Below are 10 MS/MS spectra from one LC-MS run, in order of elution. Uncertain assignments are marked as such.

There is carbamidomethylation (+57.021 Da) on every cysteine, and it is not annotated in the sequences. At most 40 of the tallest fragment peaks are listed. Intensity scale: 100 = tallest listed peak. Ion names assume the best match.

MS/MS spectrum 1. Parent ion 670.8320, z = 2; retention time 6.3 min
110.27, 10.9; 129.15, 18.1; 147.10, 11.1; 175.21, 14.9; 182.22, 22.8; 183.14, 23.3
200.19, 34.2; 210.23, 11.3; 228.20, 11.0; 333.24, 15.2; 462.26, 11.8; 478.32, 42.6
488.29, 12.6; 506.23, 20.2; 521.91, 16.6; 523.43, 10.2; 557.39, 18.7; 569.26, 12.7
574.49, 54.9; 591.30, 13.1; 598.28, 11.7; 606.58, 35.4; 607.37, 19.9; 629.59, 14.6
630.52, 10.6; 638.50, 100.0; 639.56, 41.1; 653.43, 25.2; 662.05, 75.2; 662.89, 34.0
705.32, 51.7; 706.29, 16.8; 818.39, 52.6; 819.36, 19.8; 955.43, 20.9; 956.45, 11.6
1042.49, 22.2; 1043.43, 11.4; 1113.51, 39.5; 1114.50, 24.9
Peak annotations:
- 175.21: y1 +R
- 333.24: y3 +TG
- 462.26: y4 +E
- 591.30: y5 +E
- 705.32: y6 +N
- 818.39: y7 +I
- 955.43: y8 +H
- 478.32: y8++
- 1042.49: y9 +S
- 521.91: y9++
- 1113.51: y10 +A
- 557.39: y10++
- 228.20: b2 +QV
- 523.43: b5 +ASH
- 210.23: b2-H2O
- 506.23: b5-NH3
- 200.19: a2
- 662.05: precursor-H2O++
- 706.29: y6 iso1
- 819.36: y7 iso1
- 956.45: y8 iso1
- 1043.43: y9 iso1
- 1114.50: y10 iso1
Possible peptides:
#1 QVASHINEETGR	high, 99%

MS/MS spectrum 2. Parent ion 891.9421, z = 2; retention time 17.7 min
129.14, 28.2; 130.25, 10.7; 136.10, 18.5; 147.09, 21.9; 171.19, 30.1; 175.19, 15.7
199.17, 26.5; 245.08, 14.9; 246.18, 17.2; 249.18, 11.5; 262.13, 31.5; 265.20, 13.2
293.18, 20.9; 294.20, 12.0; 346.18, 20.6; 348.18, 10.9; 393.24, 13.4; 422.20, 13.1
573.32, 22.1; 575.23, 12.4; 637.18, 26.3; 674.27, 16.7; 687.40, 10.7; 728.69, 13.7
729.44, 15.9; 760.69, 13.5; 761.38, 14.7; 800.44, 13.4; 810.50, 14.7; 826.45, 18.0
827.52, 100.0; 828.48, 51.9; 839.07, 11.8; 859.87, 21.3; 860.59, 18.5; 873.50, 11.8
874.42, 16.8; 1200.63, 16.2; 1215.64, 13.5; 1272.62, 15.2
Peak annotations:
- 147.09: y1 +K
- 246.18: y2 +V
- 393.24: y3 +F
- 199.17: b2 +VV
- 346.18: b3 +M(+15.99)
- 129.14: y1-H2O
- 171.19: a2
- 573.32: a6
- 1215.64: a12
Possible peptides:
#1 VVM(+15.99)TGPSKDNTPM(+15.99)FVK	fairly high, 90%

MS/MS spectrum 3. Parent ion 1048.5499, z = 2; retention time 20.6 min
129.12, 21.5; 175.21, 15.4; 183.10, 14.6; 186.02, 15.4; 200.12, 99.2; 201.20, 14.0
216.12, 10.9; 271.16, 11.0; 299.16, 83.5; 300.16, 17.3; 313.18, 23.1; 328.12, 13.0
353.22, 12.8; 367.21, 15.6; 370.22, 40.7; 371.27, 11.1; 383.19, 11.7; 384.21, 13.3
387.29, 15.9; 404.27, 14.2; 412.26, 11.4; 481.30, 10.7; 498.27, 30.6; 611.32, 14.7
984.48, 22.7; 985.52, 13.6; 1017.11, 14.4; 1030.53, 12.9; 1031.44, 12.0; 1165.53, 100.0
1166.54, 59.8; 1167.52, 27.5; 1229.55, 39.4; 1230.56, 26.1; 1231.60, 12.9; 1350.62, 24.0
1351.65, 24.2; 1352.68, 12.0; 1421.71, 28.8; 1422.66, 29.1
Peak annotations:
- 175.21: y1 +R
- 383.19: y3 +HA
- 1229.55: y11
- 200.12: b2 +AQ
- 299.16: b3 +V
- 370.22: b4 +A
- 498.27: b5 +Q
- 611.32: b6 +I
- 183.10: b2-NH3
- 353.22: b4-NH3
- 481.30: b5-NH3
- 271.16: a3
- 371.27: b4 iso1
- 1230.56: y11 iso1
Possible peptides:
#1 AQVAQIAGKPSSEVSM(+15.99)IHAR	fairly high, 90%

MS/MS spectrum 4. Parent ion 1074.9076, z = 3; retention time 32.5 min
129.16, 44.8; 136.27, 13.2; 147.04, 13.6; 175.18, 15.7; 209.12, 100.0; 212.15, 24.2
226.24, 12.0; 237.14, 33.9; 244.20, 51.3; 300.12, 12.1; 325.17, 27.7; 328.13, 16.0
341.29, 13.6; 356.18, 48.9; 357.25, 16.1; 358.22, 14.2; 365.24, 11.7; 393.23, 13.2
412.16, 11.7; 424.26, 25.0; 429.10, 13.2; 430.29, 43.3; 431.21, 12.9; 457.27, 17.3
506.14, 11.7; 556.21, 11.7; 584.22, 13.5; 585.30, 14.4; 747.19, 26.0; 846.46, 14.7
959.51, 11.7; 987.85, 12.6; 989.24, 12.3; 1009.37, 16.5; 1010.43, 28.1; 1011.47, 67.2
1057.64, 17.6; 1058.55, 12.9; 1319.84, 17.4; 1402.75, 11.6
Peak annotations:
- 147.04: y1 +K
- 244.20: y2 +P
- 358.22: y3 +N
- 1319.84: y25++
- 209.12: b2 +AH
- 356.18: b3 +F
- 457.27: b4 +T
- 585.30: b5 +K
- 129.16: y1-H2O
- 226.24: y2-H2O
- 341.29: y3-NH3
- 412.16: y4-NH3
- 328.13: a3
- 846.46: y16++ or y8-NH3
- 987.85: y19++ or b28-H2O+++
- 136.27: imm Y
- 357.25: b3 iso1
Possible peptides:
#1 AHFTKPNIVIKPNANSRPTGDTTGYLANPK	fairly high, 90%

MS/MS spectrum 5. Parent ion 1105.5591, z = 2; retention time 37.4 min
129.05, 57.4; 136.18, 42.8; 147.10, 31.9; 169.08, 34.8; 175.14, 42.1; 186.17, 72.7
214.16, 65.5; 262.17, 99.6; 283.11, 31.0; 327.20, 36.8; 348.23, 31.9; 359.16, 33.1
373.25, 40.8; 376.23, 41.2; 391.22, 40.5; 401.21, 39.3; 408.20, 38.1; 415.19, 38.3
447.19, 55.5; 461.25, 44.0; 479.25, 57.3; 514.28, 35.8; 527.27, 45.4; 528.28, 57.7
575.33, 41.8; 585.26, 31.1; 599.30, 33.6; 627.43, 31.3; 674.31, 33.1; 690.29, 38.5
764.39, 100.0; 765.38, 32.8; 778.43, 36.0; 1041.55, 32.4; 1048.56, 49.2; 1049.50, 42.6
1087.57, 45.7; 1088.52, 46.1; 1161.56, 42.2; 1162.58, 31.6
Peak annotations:
- 147.10: y1 +K
- 461.25: y4 +NTV
- 778.43: y7 +STE
- 1048.56: y10 +AQA
- 1161.56: y11 +L
- 262.17: b2 +FN
- 376.23: b3 +N
- 359.16: b3-NH3
- 527.27: b5-NH3
- 690.29: b6-NH3
- 348.23: a3
- 136.18: imm Y
Possible peptides:
#1 FNNPAYDKVLAQASTENTVK	fairly high, 90%

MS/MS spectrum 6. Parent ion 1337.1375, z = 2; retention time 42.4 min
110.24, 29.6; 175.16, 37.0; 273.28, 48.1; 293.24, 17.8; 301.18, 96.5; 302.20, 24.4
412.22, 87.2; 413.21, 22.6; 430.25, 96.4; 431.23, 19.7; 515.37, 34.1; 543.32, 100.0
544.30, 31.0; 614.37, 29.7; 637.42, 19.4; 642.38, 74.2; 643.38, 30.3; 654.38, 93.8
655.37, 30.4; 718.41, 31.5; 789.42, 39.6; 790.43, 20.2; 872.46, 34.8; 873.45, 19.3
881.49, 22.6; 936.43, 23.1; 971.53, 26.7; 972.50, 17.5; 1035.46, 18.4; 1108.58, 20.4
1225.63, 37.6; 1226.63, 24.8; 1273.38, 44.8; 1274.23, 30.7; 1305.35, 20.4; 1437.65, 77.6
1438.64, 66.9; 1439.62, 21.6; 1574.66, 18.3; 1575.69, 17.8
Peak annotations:
- 175.16: y1 +R
- 718.41: y6
- 301.18: b2 +HY
- 430.25: b3 +E
- 543.32: b4 +I
- 642.38: b5 +V
- 789.42: b6 +F
- 936.43: b7 +M(+15.99)
- 1035.46: b8 +V
- 412.22: b3-H2O
- 273.28: a2
- 614.37: a5
- 413.21: b3-H2O iso1
- 431.23: b3 iso1
- 544.30: b4 iso1
- 643.38: b5 iso1
- 790.43: b6 iso1
Possible peptides:
#1 HYEIVFM(+15.99)VHPDQSEQVPGM(+15.99)IER	fairly high, 90%

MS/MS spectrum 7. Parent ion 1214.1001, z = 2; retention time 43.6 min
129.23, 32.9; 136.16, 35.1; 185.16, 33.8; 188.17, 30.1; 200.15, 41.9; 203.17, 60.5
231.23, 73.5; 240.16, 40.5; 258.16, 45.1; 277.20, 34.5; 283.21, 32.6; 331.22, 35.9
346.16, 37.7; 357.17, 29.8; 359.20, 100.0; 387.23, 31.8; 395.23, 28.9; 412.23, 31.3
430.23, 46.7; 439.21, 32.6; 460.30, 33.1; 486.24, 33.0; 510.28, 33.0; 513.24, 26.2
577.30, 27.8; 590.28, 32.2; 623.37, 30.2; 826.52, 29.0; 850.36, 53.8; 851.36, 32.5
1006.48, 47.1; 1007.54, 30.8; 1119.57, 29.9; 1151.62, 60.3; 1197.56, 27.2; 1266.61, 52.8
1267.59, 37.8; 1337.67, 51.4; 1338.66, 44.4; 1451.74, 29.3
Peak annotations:
- 590.28: y5
- 850.36: y7 +PY
- 1006.48: y8 +R
- 1119.57: y9 +I
- 1266.61: y10 +F
- 1337.67: y11 +A
- 231.23: b2 +TE
- 359.20: b3 +Q
- 430.23: b4 +A
- 412.23: b4-H2O
- 513.24: b5-H2O
- 203.17: a2
- 331.22: a3
- 136.16: imm Y
- 851.36: y7 iso1
- 1007.54: y8 iso1
- 1267.59: y10 iso1
- 1338.66: y11 iso1
Possible peptides:
#1 TEQATTTDELAFIRPYGEQEK	fairly high, 90%

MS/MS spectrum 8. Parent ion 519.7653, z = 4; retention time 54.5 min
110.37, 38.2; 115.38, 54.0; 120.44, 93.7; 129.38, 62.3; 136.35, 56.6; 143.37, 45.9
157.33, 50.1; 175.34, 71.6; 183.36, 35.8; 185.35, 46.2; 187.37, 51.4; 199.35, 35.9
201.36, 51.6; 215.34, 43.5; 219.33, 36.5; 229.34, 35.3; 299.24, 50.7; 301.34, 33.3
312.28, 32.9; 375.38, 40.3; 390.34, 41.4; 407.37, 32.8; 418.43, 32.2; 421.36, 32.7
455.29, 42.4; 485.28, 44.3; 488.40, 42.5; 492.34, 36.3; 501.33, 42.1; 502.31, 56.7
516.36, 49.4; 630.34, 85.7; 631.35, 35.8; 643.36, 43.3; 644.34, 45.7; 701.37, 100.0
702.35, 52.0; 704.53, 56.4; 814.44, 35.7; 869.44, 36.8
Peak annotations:
- 312.28: y2 +HR
- 516.36: y4 +GF
- 630.34: y5 +N
- 701.37: y6 +A
- 814.44: y7 +L
- 704.53: y12++
- 485.28: b5
- 631.35: y5 iso1
- 702.35: y6 iso1
Possible peptides:
#1 AAIDNAIHQAQELANGFHR	high, 99%

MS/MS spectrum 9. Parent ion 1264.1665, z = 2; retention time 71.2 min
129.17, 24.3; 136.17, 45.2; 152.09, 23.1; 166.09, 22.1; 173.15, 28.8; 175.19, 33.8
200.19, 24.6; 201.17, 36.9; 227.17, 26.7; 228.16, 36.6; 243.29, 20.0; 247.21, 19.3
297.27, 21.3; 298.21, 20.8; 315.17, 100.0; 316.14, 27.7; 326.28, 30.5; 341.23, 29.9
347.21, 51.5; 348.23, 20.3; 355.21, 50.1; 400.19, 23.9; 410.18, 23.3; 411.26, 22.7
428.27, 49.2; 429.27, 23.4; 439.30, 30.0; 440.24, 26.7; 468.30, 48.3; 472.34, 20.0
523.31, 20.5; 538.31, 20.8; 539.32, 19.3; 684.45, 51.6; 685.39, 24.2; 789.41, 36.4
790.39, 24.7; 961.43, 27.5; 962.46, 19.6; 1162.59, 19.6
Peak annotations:
- 175.19: y1 +R
- 347.21: y3 +TA
- 789.41: y7
- 961.43: y9 +GD
- 201.17: b2 +SI
- 315.17: b3 +N
- 428.27: b4 +L
- 228.16: y2-H2O
- 297.27: b3-H2O
- 410.18: b4-H2O
- 523.31: b5-H2O
- 173.15: a2
- 400.19: a4
- 962.46: y9 iso1
Possible peptides:
#1 SINLLEQPEAGTITVGDITIDTAR	fairly high, 90%

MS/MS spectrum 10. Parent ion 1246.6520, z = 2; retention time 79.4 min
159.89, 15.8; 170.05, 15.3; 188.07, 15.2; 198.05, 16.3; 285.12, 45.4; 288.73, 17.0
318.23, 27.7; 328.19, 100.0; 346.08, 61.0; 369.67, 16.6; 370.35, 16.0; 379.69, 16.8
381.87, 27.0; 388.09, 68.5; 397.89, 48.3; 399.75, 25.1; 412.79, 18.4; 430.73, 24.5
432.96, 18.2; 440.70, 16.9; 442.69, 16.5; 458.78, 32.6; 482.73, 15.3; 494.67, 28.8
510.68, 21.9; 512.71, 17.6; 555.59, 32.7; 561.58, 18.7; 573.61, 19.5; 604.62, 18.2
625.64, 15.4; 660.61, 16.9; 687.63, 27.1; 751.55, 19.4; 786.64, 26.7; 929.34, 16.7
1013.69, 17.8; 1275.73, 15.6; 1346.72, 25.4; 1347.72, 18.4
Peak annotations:
- 604.62: y6
- 573.61: b6
- 555.59: b6-H2O
- 751.55: y7 or b8-H2O
Possible peptides:
#1 DATGIDPVSLIAFDKVVM(+15.99)TADAVK	low, 60%

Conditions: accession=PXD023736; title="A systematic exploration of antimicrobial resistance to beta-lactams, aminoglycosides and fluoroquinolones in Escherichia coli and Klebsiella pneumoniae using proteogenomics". This one is from Escherichia coli. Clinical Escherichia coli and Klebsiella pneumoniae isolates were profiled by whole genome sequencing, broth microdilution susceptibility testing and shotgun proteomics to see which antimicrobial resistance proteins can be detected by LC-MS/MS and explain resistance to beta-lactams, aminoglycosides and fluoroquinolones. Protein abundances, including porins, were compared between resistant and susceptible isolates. Overnight Mueller-Hinton II broth cultures pelleted; lysis in deoxycholate buffer with heat and sonication, reduction, alkylation, acetone precipitation, trypsin digestion; nano-LC C18 90-min gradient, Orbitrap Fusion Lumos DDA, HCD with ion trap MS/MS. Experimental condition: material: cell pellet; medium: Mueller-Hinton II broth; time: overnight culture. The protease used was trypsin. Instrument used: Orbitrap Fusion Lumos. Fragmentation used: HCD. Fragment masses are of low resolution, good to about 0.5 m/z.